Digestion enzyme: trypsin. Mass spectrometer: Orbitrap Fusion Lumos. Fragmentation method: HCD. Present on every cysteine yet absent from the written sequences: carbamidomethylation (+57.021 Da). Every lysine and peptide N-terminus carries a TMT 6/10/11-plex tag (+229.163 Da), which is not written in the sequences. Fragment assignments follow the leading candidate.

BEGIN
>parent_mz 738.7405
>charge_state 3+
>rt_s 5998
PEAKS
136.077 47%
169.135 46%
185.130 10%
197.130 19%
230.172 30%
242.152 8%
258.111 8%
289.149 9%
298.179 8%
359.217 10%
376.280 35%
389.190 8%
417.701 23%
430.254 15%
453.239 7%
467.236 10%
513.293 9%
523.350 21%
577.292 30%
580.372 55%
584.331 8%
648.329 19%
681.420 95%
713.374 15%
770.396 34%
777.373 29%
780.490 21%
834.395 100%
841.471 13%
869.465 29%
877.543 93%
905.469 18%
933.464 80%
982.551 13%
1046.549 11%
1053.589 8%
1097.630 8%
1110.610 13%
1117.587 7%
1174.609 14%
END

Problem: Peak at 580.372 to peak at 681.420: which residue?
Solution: They sit 101.048 apart, and that matches threonine (T) (residue mass 101.048).

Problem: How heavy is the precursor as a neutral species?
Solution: 2213.200 Da. Working: subtract the proton mass 1.00728 from the m/z, then multiply by 3.

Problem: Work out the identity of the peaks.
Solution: 136.08 (Y immonium) | 169.14 (int PV-CO) | 185.13 (int LA) | 197.13 (int PV) | 230.17 (cleaved tag) | 242.15 (int LAG) | 258.11 (int AEG) | 298.18 (int PVT) | 359.22 (b1) | 376.28 (y1) | 430.25 (b2) | 513.29 (b3-CH4SO) | 523.35 (y2) | 577.29 (b3) | 580.37 (y3) | 584.33 (b4-CH4SO) | 648.33 (b4) | 681.42 (y4) | 713.37 (b5-CH4SO) | 770.40 (b6-CH4SO) | 777.37 (b5) | 780.49 (y5) | 834.40 (b6) | 869.47 (b7-CH4SO) | 877.54 (y6) | 905.47 (a7) | 933.46 (b7) | 982.55 (b8-CH4SO) | 1046.55 (b8) | 1053.59 (b9-CH4SO) | 1097.63 (y8) | 1110.61 (b10-CH4SO) | 1117.59 (b9) | 1174.61 (b10)

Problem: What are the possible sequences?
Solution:
  EAM[Oxidation]AEGVLAGYPVTGFK: 99%

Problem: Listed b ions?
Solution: b1, b2, b3, b4, b5, b6, b7, b8, b9 and b10.

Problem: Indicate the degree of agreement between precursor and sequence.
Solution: Calc. m/z 738.7342, error +8.5 ppm.

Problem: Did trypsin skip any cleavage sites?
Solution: Count: 0.